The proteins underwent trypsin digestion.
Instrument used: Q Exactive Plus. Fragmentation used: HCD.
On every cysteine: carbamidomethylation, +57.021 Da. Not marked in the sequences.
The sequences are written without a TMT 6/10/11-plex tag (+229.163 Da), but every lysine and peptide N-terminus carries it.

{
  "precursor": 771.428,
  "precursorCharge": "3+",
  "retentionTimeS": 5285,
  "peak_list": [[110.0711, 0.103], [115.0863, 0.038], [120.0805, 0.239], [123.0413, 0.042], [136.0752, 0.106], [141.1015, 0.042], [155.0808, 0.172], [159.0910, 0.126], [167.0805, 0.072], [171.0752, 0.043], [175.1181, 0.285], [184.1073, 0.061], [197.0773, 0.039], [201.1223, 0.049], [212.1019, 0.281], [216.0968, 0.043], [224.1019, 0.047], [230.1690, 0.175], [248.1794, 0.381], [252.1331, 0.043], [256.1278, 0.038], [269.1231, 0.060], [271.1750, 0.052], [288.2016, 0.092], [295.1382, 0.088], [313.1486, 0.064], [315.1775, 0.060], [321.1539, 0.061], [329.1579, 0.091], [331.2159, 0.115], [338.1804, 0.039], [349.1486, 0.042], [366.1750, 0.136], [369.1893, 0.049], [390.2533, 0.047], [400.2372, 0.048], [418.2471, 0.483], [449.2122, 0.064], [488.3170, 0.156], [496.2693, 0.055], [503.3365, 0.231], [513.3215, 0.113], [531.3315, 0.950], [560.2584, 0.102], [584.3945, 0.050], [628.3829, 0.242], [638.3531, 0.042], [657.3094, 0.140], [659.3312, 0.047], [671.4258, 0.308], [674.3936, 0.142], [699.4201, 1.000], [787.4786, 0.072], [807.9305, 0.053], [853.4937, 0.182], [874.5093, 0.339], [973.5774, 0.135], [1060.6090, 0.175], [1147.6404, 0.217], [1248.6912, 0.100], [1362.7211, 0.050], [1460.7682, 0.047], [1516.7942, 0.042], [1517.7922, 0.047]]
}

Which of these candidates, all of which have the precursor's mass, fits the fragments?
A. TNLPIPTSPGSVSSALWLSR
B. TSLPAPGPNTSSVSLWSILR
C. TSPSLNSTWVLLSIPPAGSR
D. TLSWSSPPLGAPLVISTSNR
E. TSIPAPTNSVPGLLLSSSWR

The answer is B. Matches (b and y ions) = 3 for A, 18 for B, 3 for C, 3 for D and 7 for E.

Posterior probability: 99%
Annotated peaks: b5 (699.4201) | b3 (531.3315) | b2 (418.2471) | y7 (874.5093) | a5 (671.4258) | y1 (175.1181) | internal PN (212.1019) | b4 (628.3829) | a3 (503.3365) | y10 (1147.6404) | b7 (853.4937) | y9 (1060.6090) | tag ion (230.1690) | internal PG (155.0808) | y4 (488.3170) | y5 (674.3936) | internal PGPN (366.1750) | y8 (973.5774) | W immonium (159.0910) | b1 (331.2159) | b3-18 (513.3215) | y11 (1248.6912) | y2 (288.2016) | internal PNT-18 (295.1382) | y6 (787.4786) | internal PNT (313.1486) | internal PN-28 (184.1073) | internal GPN (269.1231) | y2-17 (271.1750) | y12 (1362.7211) | internal SL (201.1223) | b2-18 (400.2372) | y14 M+1 (1517.7922) | a2 (390.2533) | internal NT (216.0968) | internal PGP (252.1331) | y14 (1516.7942)